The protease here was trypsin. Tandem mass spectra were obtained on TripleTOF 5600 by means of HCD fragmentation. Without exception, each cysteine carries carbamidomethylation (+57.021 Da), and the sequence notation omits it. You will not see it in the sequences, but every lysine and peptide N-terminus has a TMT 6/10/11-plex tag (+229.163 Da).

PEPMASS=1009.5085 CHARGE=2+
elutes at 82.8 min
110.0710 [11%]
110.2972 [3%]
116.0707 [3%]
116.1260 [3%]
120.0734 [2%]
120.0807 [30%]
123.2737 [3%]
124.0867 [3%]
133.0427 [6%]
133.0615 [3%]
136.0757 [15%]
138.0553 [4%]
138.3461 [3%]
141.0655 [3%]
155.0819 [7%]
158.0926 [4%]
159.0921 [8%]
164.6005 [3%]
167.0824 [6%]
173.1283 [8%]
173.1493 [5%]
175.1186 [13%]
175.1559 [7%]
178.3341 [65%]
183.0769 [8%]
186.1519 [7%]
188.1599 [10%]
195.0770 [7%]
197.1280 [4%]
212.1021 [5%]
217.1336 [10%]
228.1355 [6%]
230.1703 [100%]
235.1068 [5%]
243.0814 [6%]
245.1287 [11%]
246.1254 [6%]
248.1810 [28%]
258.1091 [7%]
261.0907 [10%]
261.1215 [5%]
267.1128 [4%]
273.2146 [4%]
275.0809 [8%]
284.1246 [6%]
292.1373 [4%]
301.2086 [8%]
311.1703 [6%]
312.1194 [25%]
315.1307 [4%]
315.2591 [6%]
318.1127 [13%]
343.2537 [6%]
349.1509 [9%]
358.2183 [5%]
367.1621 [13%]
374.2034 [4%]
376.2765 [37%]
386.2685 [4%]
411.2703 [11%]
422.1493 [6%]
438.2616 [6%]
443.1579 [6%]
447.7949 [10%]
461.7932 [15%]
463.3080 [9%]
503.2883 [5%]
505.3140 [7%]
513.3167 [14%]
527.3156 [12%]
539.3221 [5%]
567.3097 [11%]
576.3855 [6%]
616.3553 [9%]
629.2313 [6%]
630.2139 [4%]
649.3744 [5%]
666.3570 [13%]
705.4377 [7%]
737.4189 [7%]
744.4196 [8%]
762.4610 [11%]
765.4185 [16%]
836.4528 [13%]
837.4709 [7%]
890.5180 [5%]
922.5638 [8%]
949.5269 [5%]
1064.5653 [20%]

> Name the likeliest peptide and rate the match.
* LCYVALDFEQEM(+15.99)VR - 0.90

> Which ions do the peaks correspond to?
{"230.1703": "cleaved tag", "120.0807": "immonium F", "1064.5653": "b7+", "765.4185": "b4+", "136.0757": "immonium Y", "836.4528": "b5+", "666.3570": "b3+", "175.1186": "y1+", "737.4189": "a4+", "343.2537": "b1+", "133.0427": "immonium C(cam)", "315.2591": "a1+", "949.5269": "b6+", "503.2883": "b2+", "158.0926": "y1-NH3+"}